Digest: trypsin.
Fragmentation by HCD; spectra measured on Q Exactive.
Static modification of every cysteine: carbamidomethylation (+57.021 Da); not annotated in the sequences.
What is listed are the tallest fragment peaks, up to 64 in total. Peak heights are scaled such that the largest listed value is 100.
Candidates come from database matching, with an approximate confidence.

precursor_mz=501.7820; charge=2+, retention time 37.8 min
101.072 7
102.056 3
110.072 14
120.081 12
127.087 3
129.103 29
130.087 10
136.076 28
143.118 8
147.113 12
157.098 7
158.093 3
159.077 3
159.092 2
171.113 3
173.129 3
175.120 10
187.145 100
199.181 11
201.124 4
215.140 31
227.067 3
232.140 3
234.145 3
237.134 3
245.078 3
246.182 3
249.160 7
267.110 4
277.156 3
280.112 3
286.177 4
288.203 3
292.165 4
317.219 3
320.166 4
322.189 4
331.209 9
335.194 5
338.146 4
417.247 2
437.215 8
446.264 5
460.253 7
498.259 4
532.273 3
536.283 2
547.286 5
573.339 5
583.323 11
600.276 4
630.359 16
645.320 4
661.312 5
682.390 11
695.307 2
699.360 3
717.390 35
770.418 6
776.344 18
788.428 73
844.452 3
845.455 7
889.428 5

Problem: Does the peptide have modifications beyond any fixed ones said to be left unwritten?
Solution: No modifications to list.

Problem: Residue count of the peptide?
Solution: The peptide is 10 residues long.

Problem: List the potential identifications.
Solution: TLASGLEVGR
Match confidence: near certain, 99%
Runners-up: none in contention

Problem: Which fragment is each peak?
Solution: y(1) at 175.120, y(2) at 232.140, y(3) at 331.209, y(4) at 460.253, y(5) at 573.339, y(6) at 630.359, y(7) at 717.390, y(8) at 788.428, b(2) at 215.140, b(3) at 286.177, y(1)-NH3 at 158.093, y(8)-H2O at 770.418, a(2) at 187.145, internal VG-CO at 129.103, internal GL-CO at 143.118, internal VG at 157.098, internal AS at 159.077, internal GL at 171.113, imm E at 102.056

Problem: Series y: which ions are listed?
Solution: y1, y2, y3, y4, y5, y6, y7 and y8.

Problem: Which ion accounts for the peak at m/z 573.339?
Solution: What appears at m/z 573.339 is y(5), namely the last 5 residues (LEVGR), charge 1+.